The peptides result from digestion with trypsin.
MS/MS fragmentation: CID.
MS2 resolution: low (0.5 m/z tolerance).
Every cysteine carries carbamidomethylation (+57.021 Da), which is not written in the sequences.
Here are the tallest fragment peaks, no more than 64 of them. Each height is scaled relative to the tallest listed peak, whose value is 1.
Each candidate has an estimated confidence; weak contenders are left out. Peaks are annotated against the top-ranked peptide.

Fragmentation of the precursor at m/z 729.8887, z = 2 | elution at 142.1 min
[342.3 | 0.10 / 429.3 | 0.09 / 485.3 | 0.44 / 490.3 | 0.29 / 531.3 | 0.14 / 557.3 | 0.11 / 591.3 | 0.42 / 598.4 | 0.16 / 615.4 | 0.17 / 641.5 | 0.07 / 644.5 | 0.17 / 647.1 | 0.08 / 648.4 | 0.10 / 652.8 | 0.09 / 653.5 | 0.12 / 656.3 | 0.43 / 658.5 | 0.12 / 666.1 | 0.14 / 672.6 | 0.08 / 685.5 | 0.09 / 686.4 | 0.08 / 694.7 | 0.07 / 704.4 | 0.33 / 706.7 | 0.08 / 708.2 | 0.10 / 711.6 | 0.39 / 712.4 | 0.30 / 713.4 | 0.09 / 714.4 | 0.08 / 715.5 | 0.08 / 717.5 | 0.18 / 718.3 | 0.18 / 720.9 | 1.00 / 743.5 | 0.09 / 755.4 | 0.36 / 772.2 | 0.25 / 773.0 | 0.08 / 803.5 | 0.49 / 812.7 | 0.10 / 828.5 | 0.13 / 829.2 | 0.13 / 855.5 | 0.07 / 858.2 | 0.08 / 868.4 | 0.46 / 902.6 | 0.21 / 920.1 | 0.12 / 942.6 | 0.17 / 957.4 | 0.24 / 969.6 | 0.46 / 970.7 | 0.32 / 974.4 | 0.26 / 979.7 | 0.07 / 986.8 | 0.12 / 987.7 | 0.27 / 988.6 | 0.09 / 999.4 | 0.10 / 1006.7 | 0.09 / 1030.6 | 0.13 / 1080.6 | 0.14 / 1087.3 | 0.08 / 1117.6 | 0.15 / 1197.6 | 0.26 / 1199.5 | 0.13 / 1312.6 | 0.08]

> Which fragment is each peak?
y4 490.3, y5 591.3, y6 704.4, y7 803.5, y8 902.6, y9 1030.6, y10 1117.6, b3 342.3, b4 429.3, b5 557.3, b6 656.3, b7 755.4, b8 868.4, b9 969.6, b11 1197.6, b12 1312.6, b10-H2O 1080.6, precursor-H2O²⁺ 720.9, b9 iso1 970.7

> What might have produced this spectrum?
[Acetyl]-ADLSQVVLTEVDK 99%